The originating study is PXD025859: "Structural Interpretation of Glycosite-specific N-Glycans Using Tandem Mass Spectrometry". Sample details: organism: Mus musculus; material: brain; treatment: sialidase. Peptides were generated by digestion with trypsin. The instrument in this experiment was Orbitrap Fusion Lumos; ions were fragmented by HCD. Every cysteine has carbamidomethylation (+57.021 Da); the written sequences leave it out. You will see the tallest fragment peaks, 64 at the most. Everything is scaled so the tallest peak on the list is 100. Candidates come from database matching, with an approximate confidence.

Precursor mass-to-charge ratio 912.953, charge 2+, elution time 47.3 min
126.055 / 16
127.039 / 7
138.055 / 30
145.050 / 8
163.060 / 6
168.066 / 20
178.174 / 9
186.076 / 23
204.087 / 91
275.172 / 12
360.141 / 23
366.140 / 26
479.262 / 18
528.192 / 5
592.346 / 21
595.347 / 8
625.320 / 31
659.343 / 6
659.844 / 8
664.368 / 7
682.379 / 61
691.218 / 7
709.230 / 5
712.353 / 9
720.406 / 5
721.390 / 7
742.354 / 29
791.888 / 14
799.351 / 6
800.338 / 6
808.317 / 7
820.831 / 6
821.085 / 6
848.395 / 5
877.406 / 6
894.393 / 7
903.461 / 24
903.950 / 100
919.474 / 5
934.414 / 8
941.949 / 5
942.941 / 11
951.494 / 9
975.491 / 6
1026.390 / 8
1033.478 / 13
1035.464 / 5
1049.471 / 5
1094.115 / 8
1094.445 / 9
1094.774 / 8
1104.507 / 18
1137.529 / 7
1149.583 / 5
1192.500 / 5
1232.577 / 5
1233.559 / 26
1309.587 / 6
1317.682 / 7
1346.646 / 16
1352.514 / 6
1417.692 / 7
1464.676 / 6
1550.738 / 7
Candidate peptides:
1. EIVHIQ(deam)AGQCGN(deam)QIGAK 0.45
2. EIVHLQ(deam)AGQCGN(deam)QIGAK 0.45
3. EIVHIQ(deam)AGQCGNQ(deam)IGAK 0.10
Observed mass: 1823.891 Da
Assignments (first sequence): 275.17 -> y3, 479.26 -> b4, 592.35 -> b5, 721.39 -> b6, 742.35 -> y14 2+, 791.89 -> y15 2+, 848.40 -> y8, 903.95 -> precursor-H2O 2+, 1033.48 -> y10, 1104.51 -> y11, 1137.53 -> b10, 1233.56 -> y12, 1309.59 -> b12, 1346.65 -> y13, 1550.74 -> b14